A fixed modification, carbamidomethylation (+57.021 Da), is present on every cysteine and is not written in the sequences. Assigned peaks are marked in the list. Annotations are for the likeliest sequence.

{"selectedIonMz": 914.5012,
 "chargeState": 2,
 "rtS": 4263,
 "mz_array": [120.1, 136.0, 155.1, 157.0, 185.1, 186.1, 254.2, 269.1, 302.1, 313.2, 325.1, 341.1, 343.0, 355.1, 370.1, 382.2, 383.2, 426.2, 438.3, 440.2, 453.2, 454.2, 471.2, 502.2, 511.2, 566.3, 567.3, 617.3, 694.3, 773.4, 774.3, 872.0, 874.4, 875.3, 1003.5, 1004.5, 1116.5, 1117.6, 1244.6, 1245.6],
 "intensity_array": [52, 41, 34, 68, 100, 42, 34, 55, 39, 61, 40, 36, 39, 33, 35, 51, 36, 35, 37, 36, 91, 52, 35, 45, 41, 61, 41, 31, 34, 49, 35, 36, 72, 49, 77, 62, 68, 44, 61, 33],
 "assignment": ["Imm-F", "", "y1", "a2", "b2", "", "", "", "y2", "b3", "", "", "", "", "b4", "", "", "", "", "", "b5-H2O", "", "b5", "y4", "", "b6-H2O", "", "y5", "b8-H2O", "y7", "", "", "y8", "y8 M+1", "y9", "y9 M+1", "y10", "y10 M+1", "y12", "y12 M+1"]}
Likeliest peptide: ALQGTIGAIETGVDSIFK[Label:13C(6)15N(2)]
Probability: 0.99
Molecular formula: C75[13C]6H134N18[15N]2O27; Calculated mass: 1826.9869 Da; Precursor error: +0.5 ppm; Backbone bonds with an ion: 13 of 17; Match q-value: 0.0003; Protein match: Histone deacetylase HOS3 (HOS3, Q02959); Precursor neutral mass: 1826.988 Da

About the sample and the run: In terms of species, the sample is from Saccharomyces cerevisiae. Conditions of this sample: material: chromatin fraction. Protease: trypsin. Data were collected with HCD fragmentation on Orbitrap Fusion. The fragment scans are low resolution (about ±0.5 m/z).